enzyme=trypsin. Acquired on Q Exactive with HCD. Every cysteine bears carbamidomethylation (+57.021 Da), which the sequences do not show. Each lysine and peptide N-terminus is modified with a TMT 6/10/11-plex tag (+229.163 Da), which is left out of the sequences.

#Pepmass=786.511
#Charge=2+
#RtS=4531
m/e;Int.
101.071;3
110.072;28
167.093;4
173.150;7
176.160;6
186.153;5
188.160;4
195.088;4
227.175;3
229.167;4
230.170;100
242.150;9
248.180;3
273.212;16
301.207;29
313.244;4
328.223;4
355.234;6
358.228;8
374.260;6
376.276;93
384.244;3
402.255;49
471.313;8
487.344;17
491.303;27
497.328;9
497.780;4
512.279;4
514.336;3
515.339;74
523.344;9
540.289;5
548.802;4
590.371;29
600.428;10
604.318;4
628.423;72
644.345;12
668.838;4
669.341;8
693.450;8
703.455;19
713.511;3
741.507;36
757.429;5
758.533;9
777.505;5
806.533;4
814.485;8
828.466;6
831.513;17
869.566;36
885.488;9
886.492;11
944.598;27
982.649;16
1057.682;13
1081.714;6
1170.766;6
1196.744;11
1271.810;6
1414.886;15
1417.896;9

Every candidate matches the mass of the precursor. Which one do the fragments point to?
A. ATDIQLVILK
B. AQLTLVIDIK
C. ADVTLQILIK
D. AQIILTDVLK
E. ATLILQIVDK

Selected: E, ATLILQIVDK. The b and y ion matches total 6 for A, 4 for B, 4 for C, 6 for D and 18 for E.

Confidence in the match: 99%
Marked peaks:
376.276: y1
491.303: y2
590.371: y3
703.455: y4
831.513: y5
944.598: y6
1057.682: y7
1170.766: y8
1271.810: y9
301.207: b1
402.255: b2
515.339: b3
628.423: b4
741.507: b5
869.566: b6
982.649: b7
1081.714: b8
1196.744: b9
814.485: y5-NH3
384.244: b2-H2O
497.328: b3-H2O
273.212: a1
374.260: a2
487.344: a3
600.428: a4
713.511: a5
777.505: p-H2O(2+)
227.175: internal LI
242.150: internal LQ
328.223: internal TLI
355.234: internal ILQ
101.071: immonium Q
230.170: intact tag